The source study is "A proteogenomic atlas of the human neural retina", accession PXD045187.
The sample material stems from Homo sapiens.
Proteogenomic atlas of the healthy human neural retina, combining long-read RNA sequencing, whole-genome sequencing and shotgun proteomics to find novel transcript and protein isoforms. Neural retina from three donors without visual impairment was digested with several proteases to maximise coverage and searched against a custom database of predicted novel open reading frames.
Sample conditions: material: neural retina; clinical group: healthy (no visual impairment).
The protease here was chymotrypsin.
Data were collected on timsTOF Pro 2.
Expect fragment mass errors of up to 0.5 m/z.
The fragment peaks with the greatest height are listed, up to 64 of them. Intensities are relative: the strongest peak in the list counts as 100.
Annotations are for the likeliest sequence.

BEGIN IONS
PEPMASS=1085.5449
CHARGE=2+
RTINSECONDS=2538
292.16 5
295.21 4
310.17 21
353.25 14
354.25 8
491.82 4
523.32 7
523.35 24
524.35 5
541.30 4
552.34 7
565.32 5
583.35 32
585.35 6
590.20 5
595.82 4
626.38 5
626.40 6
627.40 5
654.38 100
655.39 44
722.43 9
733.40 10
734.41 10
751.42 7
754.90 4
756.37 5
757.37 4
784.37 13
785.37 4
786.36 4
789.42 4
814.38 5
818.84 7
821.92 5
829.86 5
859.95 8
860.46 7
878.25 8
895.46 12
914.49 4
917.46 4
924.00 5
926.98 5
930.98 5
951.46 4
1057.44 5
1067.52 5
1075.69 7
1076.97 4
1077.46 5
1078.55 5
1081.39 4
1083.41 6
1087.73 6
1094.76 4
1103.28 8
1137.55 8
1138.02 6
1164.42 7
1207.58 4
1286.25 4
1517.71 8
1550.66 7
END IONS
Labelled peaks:
m/z 654.38: b7
m/z 655.39: b7 M+1
m/z 583.35: b6
m/z 310.17: y2
m/z 734.41: b8-NH3
m/z 733.40: y7 or b8-H2O
m/z 1517.71: b15-NH3
m/z 751.42: b8
m/z 626.40: a7
m/z 292.16: y2-H2O
m/z 1077.46: y10-NH3
Putative IDs:
- VAMPALAPPEVVM(+15.99)DPALAAQY, 90%
Modified residues: oxidation on M13
Elemental formula: C98H156N22O29S2
Theoretical neutral mass: 2169.0850 Da
Precursor mass error: -4.5 ppm
Share of listed intensity explained: 43%
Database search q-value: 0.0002
Organism: Homo sapiens
Order taken from the database: V1-L6, P9-A19, Q20-Y21